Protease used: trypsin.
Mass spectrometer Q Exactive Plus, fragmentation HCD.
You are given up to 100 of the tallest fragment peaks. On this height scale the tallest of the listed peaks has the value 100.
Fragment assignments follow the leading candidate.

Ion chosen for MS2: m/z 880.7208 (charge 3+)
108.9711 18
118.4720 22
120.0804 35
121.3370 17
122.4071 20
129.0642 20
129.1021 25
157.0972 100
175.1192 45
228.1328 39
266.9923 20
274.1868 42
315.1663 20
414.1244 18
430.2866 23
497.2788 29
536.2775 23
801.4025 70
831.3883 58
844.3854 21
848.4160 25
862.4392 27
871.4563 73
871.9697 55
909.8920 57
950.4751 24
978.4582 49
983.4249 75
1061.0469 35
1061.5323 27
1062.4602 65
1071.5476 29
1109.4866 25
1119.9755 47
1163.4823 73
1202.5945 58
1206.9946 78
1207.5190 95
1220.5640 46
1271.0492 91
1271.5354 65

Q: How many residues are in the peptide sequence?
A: Number of residues: 24.

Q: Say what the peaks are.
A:
  120.0804 immonium F
  129.0642 internal-GA
  129.1021 a2+
  157.0972 b2+
  175.1192 y1+
  228.1328 b3+
  315.1663 b4+
  430.2866 y3+
  536.2775 y9++
  844.3854 y14++
  909.8920 y15++
  983.4249 y16++
  1062.4602 y18++
  1071.5476 y9+
  1119.9755 y19++
  1163.4823 y20++
  1206.9946 y21++
  1271.0492 y23++

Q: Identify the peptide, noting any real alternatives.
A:
* VGASSDSAFMQEDEDNPSIDDVRR (99%)

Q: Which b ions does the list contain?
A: b2, b3 and b4.